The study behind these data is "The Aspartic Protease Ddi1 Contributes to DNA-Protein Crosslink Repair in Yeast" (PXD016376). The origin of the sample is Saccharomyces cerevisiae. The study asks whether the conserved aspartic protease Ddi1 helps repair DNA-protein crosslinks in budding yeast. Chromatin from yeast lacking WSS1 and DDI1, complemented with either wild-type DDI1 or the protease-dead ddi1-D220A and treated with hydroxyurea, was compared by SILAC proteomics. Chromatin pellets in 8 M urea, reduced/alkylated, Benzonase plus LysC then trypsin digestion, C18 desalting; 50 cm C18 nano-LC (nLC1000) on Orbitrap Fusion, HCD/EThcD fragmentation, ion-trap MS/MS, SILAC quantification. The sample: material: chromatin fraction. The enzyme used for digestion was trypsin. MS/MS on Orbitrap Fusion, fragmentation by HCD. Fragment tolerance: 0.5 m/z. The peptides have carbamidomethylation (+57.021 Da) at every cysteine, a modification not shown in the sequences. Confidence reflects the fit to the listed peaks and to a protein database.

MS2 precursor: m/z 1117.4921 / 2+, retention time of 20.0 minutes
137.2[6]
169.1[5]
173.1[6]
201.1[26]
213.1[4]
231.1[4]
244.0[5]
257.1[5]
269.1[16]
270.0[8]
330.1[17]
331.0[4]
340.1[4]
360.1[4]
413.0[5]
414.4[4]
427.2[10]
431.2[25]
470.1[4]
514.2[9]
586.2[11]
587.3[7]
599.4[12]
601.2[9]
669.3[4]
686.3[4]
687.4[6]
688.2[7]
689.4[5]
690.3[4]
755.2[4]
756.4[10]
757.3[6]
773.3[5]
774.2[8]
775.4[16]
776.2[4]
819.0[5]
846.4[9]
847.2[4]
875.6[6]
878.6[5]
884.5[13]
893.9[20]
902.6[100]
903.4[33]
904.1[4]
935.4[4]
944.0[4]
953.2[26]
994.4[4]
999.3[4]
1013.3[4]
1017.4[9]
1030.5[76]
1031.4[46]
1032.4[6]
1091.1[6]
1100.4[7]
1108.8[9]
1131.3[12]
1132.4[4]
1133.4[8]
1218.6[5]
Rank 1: AEETPASSNESTPSASSSSSANK(+8.01) [99%]
Modifications: a heavy SILAC label on K23 | Chemical formula: C80[13C]6H140N24[15N]2O43 | Calculated monoisotopic mass: 2232.9710 Da | Precursor mass error: -0.6 ppm | Bond coverage: 16 of 22 | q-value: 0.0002 | From protein: Suppressor protein SRP40 (SRP40, P32583) | Residues: 295-317 | Species: Saccharomyces cerevisiae | Stretches of unproven order: A1-E2, P5-A6, N9-E10, S11-T12, P13-S14, N22-K23
Ions assigned: 137.2 is y1-H2O | 173.1 is a2 | 201.1 is b2 | 269.1 is y2 | 330.1 is b3 | 340.1 is y3 | 427.2 is y4 | 431.2 is b4 | 514.2 is y5 | 599.4 is b6 | 601.2 is y6 | 669.3 is b7-NH3 | 686.3 is b7 | 688.2 is y7 | 773.3 is b8 | 775.4 is y8 | 776.2 is y8 isotope | 846.4 is y9 | 847.2 is y9 isotope | 902.6 is y19++ | 953.2 is y20++ | 999.3 is b10-NH3 | 1013.3 is y11-NH3 | 1017.4 is y21++ | 1030.5 is y11 | 1031.4 is y11 isotope | 1218.6 is y13